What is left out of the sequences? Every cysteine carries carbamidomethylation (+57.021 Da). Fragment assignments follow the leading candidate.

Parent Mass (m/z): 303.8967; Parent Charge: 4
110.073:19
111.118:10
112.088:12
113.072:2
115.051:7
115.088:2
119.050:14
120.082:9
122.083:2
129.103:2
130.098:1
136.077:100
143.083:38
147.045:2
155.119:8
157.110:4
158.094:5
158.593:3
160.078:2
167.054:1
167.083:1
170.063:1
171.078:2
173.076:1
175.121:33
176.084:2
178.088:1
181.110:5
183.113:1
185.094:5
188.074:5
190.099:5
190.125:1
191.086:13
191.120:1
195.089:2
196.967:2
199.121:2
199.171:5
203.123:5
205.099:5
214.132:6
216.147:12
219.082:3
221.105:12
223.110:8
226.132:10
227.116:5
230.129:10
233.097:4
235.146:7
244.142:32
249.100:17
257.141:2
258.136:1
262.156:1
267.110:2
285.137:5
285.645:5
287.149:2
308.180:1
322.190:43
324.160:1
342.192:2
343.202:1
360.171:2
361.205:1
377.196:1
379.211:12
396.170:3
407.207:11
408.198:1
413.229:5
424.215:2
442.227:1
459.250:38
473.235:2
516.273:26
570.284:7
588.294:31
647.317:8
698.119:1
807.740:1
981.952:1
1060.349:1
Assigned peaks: 110.07 imm. H, 112.09 imm. R-NH3, 120.08 imm. F, 136.08 imm. Y, 157.11 y1-H2O+, 158.09 y1-NH3+, 175.12 y1+, 191.09 SM-CO internal, 216.15 a2+, 219.08 SM internal, 226.13 b2-H2O+, 227.12 b2-NH3+, 230.13 y3++, 244.14 b2+, 249.10 EH-H2O internal, 257.14 HF-CO internal, 267.11 EH internal, 285.14 HF internal, 285.65 y4-H2O++, 322.19 y2+, 360.17 y5++, 379.21 a3+, 407.21 b3+, 442.23 y3-NH3+, 459.25 y3+, 570.28 y4-H2O+, 588.29 y4+
Top hit: RSYSMEHFR 99%
Chemical formula: C52H77N17O15S; Calculated monoisotopic mass: 1211.5506 Da; Precursor error: +5.9 ppm; Species: Homo sapiens; Precursor neutral mass: 1211.558 Da; Residues the ladder does not order: R1-S2

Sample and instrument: Organism: Homo sapiens. The enzyme used for digestion was trypsin. Fragment ions were generated by HCD.